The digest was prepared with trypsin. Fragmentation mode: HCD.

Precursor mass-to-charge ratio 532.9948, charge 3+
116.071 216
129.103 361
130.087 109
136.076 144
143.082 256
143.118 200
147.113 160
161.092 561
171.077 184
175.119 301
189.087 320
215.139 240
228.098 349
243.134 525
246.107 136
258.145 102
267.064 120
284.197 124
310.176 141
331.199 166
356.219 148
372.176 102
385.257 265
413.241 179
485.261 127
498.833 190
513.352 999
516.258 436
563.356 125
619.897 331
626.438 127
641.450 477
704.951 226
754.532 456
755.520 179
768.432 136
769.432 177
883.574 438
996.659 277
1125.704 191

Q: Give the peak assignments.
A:
- y_1 +K, 147.113
- y_4 +PLR, 513.352
- y_5 +K, 641.450
- y_6 +I, 754.532
- y_7 +E, 883.574
- y_8 +I, 996.659
- y_8++, 498.833
- y_9 +E, 1125.704
- y_9++, 563.356
- y_10++ +I, 619.897
- y_12++ +GI, 704.951
- b_2 +TS, 189.087
- b_3 +G, 246.107
- y_1-H2O, 129.103
- y_1-NH3, 130.087
- b_2-H2O, 171.077
- b_3-H2O, 228.098
- a_2, 161.092
- internal IE-CO, 215.139
- internal IE, 243.134
- internal SGI, 258.145
- internal GII, 284.197
- internal IIE, 356.219
- internal EIE, 372.176
- internal GIIE, 413.241
- internal IEIE, 485.261

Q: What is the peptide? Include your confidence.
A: TSGIIEIEIKPLRK, 99%